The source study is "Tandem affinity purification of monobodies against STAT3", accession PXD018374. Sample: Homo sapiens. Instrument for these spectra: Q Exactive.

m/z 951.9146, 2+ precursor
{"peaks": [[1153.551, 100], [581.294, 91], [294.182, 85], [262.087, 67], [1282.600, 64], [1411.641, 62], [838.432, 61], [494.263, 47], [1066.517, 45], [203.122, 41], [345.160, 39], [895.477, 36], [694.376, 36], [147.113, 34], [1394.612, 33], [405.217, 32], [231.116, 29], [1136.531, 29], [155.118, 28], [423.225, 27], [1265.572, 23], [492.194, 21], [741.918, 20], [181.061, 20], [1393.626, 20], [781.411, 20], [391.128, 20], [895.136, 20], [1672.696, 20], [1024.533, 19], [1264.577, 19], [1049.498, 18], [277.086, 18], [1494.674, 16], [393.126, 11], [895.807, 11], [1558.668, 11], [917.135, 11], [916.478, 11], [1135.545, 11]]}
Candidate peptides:
* VMNM[Oxidation]EESNNGSLSAEFK [confident, 99%]
Molecular formula: C77H123N21O31S2 | Matched intensity: 87% | Bonds covered: 14 of 16
Identified fragments: y1 (147.113) | a2 (203.122) | b2 (231.116) | int. NM[Oxidation] (262.087) | int. M[Oxidation]E (277.086) | y2 (294.182) | b3 (345.160) | int. NM[Oxidation]E (391.128) | int. MNM[Oxidation] (393.126) | y3-H2O (405.217) | y3 (423.225) | b4 (492.194) | y4 (494.263) | y5 (581.294) | y6 (694.376) | y7 (781.411) | y8 (838.432) | y10-NH3 (1049.498) | y10 (1066.517) | y11-H2O (1135.545) | y11-NH3 (1136.531) | y11 (1153.551) | y12-H2O (1264.577) | y12-NH3 (1265.572) | y12 (1282.600) | y13-H2O (1393.626) | y13-NH3 (1394.612) | y13 (1411.641) | y14-CH4SO (1494.674) | y14 (1558.668) | y15 (1672.696)